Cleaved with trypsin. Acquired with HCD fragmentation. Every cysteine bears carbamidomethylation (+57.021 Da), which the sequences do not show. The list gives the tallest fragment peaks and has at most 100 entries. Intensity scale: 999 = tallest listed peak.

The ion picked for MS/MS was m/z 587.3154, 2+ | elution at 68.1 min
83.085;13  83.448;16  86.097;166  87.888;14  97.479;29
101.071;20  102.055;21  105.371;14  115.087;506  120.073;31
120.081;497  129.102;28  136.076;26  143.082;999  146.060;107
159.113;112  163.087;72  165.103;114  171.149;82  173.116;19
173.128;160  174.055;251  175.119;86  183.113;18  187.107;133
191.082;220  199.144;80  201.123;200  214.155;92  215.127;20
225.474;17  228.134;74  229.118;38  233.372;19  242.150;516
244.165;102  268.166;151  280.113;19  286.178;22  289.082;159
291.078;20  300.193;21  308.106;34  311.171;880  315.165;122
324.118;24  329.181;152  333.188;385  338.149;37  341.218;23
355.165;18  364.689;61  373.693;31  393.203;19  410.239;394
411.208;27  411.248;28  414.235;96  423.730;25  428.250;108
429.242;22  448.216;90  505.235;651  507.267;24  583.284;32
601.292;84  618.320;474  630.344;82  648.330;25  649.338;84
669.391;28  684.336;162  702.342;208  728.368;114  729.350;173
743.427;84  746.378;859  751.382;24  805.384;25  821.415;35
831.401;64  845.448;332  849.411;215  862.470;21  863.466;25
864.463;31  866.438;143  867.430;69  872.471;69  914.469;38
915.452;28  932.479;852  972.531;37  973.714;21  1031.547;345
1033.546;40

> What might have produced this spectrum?
[Carbamyl]-VVSVQLGDGTR
Certainty: confident

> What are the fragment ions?
143.082,b1
311.171,b3-H2O
746.378,y7
932.479,y9
505.235,y5
242.150,b2
115.087,a1
618.320,y6
410.239,b4-H2O
333.188,y3
1031.547,y10
845.448,y8
729.350,y7-NH3
86.097,imm L/I
329.181,b3
268.166,internal VSV-H2O
187.107,internal VS
315.165,internal SVQ
728.368,y7-H2O
159.113,internal VS-CO
428.250,b4
414.235,internal VSVQ
214.155,a2
448.216,y4
175.119,y1
601.292,y6-NH3
228.134,internal VQ
364.689,y7-H2O(2+)
914.469,y9-H2O
373.693,y7(2+)
915.452,y9-NH3
669.391,b6
507.267,y10-H2O(2+)
341.218,internal VQL
286.178,internal VSV
101.071,imm Q

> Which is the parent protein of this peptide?
Zinc finger protein 687 (ZNF687, Q8N1G0), residues 385 to 395.

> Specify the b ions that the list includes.
b1, b2, b3, b4 and b6.